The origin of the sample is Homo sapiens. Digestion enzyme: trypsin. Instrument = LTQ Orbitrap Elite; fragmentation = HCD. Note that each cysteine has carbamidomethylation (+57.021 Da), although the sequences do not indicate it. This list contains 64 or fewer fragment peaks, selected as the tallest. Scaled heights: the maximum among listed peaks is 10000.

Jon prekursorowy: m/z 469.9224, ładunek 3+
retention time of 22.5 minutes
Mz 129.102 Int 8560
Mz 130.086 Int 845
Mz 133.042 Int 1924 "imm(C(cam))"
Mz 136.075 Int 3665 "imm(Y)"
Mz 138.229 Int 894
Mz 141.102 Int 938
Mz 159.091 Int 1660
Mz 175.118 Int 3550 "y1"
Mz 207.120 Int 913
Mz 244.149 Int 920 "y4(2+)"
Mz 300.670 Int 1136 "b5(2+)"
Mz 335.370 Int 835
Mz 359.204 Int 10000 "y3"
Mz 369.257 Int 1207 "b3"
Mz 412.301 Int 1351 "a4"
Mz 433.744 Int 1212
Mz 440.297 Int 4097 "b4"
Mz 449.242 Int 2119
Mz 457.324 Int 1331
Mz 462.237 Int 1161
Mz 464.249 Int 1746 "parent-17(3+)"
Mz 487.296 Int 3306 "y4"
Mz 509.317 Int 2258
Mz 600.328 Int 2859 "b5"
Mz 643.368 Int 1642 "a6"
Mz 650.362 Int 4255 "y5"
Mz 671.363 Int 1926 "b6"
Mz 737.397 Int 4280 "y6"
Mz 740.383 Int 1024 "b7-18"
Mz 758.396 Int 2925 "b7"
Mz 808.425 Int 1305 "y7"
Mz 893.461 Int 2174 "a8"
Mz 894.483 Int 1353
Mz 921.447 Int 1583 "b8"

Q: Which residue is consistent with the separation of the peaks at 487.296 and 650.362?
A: Gap: 163.066 | Match: tyrosine (Y) | Residue mass: 163.063

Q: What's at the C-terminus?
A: That is arginine (R).

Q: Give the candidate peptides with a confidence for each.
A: RIVACASYKPSR
Assignment confidence: 99%

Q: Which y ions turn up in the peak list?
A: y1, y3, y4, y5, y6 and y7.